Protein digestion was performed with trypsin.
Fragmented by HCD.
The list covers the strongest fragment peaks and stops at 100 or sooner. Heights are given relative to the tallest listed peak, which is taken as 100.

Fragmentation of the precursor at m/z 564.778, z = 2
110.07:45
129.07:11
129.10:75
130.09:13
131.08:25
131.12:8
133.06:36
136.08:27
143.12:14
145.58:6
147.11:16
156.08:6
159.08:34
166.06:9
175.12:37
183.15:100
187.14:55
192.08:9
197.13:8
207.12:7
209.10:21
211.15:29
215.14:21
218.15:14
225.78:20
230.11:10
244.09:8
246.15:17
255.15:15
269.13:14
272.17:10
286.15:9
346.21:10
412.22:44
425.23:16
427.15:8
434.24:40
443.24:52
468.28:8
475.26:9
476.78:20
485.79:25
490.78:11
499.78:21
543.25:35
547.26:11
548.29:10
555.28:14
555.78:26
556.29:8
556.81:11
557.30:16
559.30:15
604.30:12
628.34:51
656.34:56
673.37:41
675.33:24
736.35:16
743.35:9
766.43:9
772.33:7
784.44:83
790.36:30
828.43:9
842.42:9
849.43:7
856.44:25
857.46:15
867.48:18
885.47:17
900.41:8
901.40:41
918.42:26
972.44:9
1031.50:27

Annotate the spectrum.
147.11: y1 +K, 218.15: y2 +A, 346.21: y3 +Q, 475.26: y4 +E, 604.30: y5 +E, 675.33: y6 +A, 790.36: y7 +D, 918.42: y8 +Q, 1031.50: y9 +L, 211.15: b2 +PL, 129.10: y1-H2O, 130.09: y1-NH3, 772.33: y7-H2O, 900.41: y8-H2O, 901.40: y8-NH3, 183.15: a2, 555.78: precursor-H2O++

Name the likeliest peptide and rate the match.
PLQDAEEQAK
Posterior probability: 99%
Also possible: none

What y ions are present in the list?
y1, y2, y3, y4, y5, y6, y7, y8 and y9.